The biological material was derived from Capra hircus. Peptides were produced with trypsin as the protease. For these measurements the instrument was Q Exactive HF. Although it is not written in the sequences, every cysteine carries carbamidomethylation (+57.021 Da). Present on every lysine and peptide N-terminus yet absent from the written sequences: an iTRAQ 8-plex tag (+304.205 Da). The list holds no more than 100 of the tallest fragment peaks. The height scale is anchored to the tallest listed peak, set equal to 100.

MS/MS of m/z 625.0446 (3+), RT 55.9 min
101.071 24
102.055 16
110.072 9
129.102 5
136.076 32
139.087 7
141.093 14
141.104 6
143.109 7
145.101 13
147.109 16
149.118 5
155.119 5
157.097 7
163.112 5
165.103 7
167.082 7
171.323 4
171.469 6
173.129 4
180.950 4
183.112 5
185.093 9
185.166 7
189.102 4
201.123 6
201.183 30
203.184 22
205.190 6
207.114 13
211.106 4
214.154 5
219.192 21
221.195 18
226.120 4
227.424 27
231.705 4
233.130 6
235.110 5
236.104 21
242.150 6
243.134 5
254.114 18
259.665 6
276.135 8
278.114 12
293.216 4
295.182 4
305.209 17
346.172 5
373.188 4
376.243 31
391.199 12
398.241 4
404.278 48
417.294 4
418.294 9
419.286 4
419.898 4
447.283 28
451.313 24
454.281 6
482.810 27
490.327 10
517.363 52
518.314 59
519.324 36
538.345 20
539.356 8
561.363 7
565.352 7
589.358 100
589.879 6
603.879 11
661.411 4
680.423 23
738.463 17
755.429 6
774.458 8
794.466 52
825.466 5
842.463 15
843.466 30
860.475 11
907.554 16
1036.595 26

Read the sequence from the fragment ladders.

From precursor m/z 625.0446 and charge 3+, the neutral mass comes to 1872.112 Da.

Reading the y ions from the C-terminus, with water plus a proton (19.018) as the start:
y1 451.313: +432.295 = K(+304.21)
y2 538.345: +87.032 = S
y4 738.463: +200.118 = a gap that could be L/I + S, or T + V
Difference between MH+ and the last y ion: 1134.66 = a stretch that the mass alone does not identify

b ions in order from the N-terminus, measured from a proton (1.007):
b1 404.278: +403.271 = V with the terminal +304.21
b2 517.363: +113.085 = L/I
b3 680.423: +163.060 = Y
b4 794.466: +114.043 = N
b5 907.554: +113.088 = L/I
b6 1036.595: +129.041 = E

The complement of y 738.463 lies 99.07 from b 1036.595: V

From these steps alone: VLYNLEV[gap 200.118]SK. Read L as L or I.

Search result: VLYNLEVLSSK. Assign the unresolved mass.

200.118 Da is LS, whose residues add up to 200.116.
Calculated mass 1872.118 Da; observed 1872.112 Da.

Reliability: almost certain
Fragment annotation:
- E immonium, 102.06
- Y immonium, 136.08
- intact tag, 305.21
- b1, 404.28
- y1, 451.31
- b2, 517.36
- y2, 538.35
- b3, 680.42
- y4, 738.46
- b4, 794.47
- b5, 907.55
- b6, 1036.60